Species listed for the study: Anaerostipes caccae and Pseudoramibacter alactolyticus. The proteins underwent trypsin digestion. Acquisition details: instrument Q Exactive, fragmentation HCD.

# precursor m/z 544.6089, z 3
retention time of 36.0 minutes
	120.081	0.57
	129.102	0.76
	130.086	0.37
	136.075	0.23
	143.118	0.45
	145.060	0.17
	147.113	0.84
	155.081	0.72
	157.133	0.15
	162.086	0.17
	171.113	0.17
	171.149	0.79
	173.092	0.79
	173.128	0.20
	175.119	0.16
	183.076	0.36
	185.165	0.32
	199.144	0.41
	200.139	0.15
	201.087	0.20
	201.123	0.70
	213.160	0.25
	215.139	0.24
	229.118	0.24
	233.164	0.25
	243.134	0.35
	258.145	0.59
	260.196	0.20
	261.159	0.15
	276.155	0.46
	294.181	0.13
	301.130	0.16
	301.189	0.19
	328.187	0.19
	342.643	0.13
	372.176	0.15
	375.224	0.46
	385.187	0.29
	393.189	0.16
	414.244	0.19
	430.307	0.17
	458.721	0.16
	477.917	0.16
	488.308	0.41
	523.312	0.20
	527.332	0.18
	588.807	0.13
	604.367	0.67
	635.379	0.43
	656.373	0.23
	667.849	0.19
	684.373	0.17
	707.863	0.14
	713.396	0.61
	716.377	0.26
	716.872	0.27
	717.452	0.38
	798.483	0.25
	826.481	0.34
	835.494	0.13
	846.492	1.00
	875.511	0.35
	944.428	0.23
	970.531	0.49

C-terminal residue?
Lysine [K].

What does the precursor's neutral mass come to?
With 1.00728 as the proton mass, (m/z − 1.00728) × 3 = 1630.805 Da.

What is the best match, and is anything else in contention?
EAPGTHGM(+15.99)SIFLVEK, probability 99%

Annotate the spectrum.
[(147.113, "y1"), (173.092, "a2"), (129.102, "y1-H2O"), (258.145, "y2-H2O"), (120.081, "immonium F"), (375.224, "y3"), (276.155, "y2"), (635.379, "y5"), (488.308, "y4"), (130.086, "y1-NH3"), (183.076, "b2-H2O"), (716.872, "y13^2 iso1"), (716.377, "y13^2"), (201.087, "b2"), (667.849, "y12^2"), (684.373, "y13-CH4SO^2"), (477.917, "y13^3"), (393.189, "int. PGTH"), (707.863, "y13-NH3^2"), (588.807, "y10^2"), (835.494, "y7")]